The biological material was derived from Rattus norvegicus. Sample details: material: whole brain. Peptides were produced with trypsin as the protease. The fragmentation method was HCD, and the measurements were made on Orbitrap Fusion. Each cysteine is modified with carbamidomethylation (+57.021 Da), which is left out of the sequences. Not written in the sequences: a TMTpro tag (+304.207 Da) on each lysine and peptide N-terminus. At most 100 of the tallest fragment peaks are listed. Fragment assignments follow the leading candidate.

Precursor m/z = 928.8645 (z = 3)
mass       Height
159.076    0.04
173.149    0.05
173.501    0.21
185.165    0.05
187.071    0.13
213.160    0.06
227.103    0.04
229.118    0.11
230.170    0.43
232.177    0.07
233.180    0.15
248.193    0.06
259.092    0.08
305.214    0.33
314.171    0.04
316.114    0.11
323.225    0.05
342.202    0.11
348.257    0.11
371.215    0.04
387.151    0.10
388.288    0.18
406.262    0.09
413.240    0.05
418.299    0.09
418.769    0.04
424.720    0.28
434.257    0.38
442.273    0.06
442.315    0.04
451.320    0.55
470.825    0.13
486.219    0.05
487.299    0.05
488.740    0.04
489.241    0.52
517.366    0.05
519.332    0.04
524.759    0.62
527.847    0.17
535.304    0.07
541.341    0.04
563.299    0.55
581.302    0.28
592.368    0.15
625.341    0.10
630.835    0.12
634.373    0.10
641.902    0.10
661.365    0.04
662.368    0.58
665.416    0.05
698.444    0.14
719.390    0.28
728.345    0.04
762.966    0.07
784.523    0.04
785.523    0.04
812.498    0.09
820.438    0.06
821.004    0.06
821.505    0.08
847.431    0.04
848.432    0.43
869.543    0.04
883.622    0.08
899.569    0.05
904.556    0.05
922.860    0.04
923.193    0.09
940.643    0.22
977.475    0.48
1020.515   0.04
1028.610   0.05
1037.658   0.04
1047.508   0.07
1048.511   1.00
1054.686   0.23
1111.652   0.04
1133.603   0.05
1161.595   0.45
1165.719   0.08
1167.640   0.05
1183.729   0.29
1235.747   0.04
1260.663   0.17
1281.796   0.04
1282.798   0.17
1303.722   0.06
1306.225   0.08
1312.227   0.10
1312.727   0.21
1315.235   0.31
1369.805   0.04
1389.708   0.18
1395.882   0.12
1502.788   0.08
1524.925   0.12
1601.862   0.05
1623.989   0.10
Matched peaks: y1 +K (451.320), y2 +K (883.622), y2²⁺ (442.315), y3 +G (940.643), y3²⁺ (470.825), y4 +N (1054.686), y4²⁺ (527.847), y5 +E (1183.729), y5²⁺ (592.368), y6 +V (1282.798), y6²⁺ (641.902), y7 +L (1395.882), y7²⁺ (698.444), y8 +E (1524.925), y8²⁺ (762.966), y9 +V (1623.989), y9²⁺ (812.498), y11²⁺ +AI (904.556), y15²⁺ (1111.652), b1 +E (434.257), b2 +E (563.299), b3 +V (662.368), b4 +G (719.390), b5 +E (848.432), b6 +E (977.475), b7 +A (1048.511), b8 +I (1161.595), b9 +V (1260.663), b10 +E (1389.708), b11 +L (1502.788), b12 +V (1601.862), b16²⁺ (1167.640), y4-NH3 (1037.658), y4-NH3²⁺ (519.332), y5-H2O (1165.719), a1 (406.262), a2 (535.304), a3 (634.373), a5 (820.438), a7 (1020.515), a8 (1133.603), p-H2O³⁺ (922.860), p-NH3³⁺ (923.193), internal GE-CO (159.076), internal IV-CO (185.165), internal GE (187.071), internal IV (213.160), internal EV (229.118), internal EE (259.092), internal EAI (314.171), internal GEE (316.114), internal IVE (342.202), internal GEEA (387.151), internal EAIV (413.240), tag ion (305.214)
Possible identities:
  EEVGEEAIVELVENGKK (prob. 99%)
Modifications: only the fixed ones
Elemental formula: C104[13C]21H209N23[15N]6O40
Theoretical neutral mass: 2783.5738 Da
Source protein: Myosin-9 (Myh9, Q62812)
Location: 48-64
Protein's organism: Rattus norvegicus